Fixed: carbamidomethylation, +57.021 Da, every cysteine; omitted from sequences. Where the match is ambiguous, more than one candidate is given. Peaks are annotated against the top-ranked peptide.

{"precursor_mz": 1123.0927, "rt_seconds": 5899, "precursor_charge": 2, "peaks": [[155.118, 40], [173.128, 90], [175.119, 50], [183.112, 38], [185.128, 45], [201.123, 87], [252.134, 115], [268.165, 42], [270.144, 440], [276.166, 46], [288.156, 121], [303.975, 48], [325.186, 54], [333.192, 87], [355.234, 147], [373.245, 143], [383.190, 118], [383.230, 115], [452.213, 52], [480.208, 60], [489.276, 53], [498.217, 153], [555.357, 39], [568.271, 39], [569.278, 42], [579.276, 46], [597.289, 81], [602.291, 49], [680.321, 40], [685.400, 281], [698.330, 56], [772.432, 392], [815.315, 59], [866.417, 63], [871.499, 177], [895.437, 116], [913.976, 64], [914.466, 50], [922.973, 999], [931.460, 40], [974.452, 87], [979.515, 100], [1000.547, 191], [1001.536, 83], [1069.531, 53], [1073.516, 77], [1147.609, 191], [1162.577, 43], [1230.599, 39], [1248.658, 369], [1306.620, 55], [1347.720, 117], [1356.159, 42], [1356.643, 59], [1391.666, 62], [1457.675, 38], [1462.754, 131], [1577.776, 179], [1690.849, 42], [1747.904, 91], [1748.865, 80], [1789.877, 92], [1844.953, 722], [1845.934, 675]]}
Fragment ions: y1 +R at 175.119, y2 +T at 276.166, y4 +NV at 489.276, y6 +PV at 685.400, y7 +S at 772.432, y8 +V at 871.499, y9 +E at 1000.547, y10 +F at 1147.609, y11 +T at 1248.658, y12 +V at 1347.720, y13 +D at 1462.754, y14 +D at 1577.776, y15 +L at 1690.849, y16 +G at 1747.904, y17 +P at 1844.953, y17^2 at 922.973, y18^2 +I at 979.515, b2 +LS at 201.123, b3 +S at 288.156, y17-H2O^2 at 913.976, y17-NH3^2 at 914.466, b2-H2O at 183.112, b3-H2O at 270.144, b4-H2O at 383.230, a2 at 173.128, int. IPG at 268.165, int. PGLD at 383.190, int. PGLDD at 498.217, int. PGLDDV at 597.289
Matches: {"LSSIPGLDDVTFEVSPVNVTR": "99%"}
Formula: C99H161N25O34
Theoretical neutral mass: 2244.1638 Da
Protein match: WASH complex subunit 3 (WASHC3, Q05B58)
Residues: 73-93
Order not shown by the fragments: L1-S2, P16-V17, N18-V19

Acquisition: Sample source (organism): Bos taurus. Holstein bull calves were fed a high or moderate plane of nutrition for the first 12 weeks of life. Testes parenchyma proteomes were compared to see how early life nutrition affects testicular development. Sample conditions: material: testes parenchyma. Protease used: trypsin. Fragmentation: HCD; instrument: Q Exactive.